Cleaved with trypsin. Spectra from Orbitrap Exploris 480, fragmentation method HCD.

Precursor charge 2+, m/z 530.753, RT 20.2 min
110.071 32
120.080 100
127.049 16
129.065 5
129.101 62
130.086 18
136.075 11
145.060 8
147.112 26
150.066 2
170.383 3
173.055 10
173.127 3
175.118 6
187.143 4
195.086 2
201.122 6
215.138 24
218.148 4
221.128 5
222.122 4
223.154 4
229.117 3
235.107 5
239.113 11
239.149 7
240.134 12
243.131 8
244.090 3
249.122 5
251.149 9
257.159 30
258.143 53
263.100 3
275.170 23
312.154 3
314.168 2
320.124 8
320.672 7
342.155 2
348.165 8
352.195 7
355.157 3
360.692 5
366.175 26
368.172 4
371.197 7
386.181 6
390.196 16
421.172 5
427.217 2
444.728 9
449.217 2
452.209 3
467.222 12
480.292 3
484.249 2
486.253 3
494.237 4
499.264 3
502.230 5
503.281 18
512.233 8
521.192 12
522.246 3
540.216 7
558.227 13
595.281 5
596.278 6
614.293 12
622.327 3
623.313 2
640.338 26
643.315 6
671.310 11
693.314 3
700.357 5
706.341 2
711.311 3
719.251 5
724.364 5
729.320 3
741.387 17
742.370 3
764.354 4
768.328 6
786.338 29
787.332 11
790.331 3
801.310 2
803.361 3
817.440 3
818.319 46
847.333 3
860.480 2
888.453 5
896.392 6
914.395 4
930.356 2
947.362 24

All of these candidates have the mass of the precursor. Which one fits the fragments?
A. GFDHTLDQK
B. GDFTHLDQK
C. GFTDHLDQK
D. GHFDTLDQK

Option B.

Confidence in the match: confident
Annotation: {"110.071": "Imm-H", "120.080": "Imm-F", "129.101": "y1-H2O+", "130.086": "y1-NH3+", "145.060": "a2+", "147.112": "y1+", "173.055": "b2+", "201.122": "internal-LD-CO", "221.128": "internal-FT-CO", "223.154": "internal-HL-CO", "229.117": "internal-LD", "235.107": "internal-DF-CO", "239.113": "internal-TH", "244.090": "internal-DQ", "249.122": "internal-FT", "251.149": "internal-HL", "257.159": "y2-H2O+", "258.143": "y2-NH3+", "263.100": "internal-DF", "275.170": "y2+", "320.124": "b3+", "320.672": "y5++", "352.195": "internal-THL", "366.175": "internal-HLD", "368.172": "internal-FTH-H2O", "371.197": "y6++", "386.181": "internal-FTH", "390.196": "y3+", "421.172": "b4+", "444.728": "y7++", "467.222": "internal-THLD", "486.253": "y4-NH3+", "494.237": "internal-HLDQ", "499.264": "internal-FTHL", "503.281": "y4+", "522.246": "p-NH3++", "540.216": "b5-H2O+", "558.227": "b5+", "622.327": "y5-H2O+", "623.313": "y5-NH3+", "640.338": "y5+", "643.315": "a6+", "671.310": "b6+", "724.364": "y6-NH3+", "741.387": "y6+", "768.328": "b7-H2O+", "786.338": "b7+", "888.453": "y7+", "896.392": "b8-H2O+", "914.395": "b8+"}